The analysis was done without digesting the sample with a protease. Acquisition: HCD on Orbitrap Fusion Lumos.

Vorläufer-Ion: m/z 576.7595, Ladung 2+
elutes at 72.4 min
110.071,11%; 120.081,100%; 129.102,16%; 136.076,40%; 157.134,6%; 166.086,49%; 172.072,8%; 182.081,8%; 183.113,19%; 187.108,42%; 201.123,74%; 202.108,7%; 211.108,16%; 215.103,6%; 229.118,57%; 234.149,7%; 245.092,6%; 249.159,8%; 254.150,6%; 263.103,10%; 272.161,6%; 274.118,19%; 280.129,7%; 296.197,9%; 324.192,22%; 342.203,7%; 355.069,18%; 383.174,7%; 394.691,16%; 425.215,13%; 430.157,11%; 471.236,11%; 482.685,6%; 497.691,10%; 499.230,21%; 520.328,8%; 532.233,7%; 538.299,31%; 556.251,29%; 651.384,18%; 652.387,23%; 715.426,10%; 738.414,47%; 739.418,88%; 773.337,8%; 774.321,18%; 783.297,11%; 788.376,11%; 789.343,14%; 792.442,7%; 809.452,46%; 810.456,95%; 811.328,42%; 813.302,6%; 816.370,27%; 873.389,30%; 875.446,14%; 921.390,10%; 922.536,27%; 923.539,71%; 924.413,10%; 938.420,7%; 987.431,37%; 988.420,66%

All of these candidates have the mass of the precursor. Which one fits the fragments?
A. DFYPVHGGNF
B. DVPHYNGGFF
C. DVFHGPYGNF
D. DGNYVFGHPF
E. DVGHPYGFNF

Option: C; peptide: DVFHGPYGNF. b and y ions matched to peaks: 6 for A, 4 for B, 9 for C, 2 for D and 6 for E.

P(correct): 99%
Ions assigned:
immonium H	110.071
immonium F	120.081
immonium Y	136.076
y1	166.086
a2	187.108
b2	215.103
y2-NH3	263.103
y2	280.129
a4	471.236
b4	499.230
b5	556.251
y7-NH3	774.321
a7	788.376
b7	816.370
b8	873.389
y8-NH3	921.390
y8	938.420
b9	987.431
Another precursor seems to contribute: EVIASIISRY (2+, m/z 575.83): y1 182.081, b2 229.118, b3 342.203, y3 425.215, y4 538.299, y5 651.384, y6 738.414, y7 809.452, y8 922.536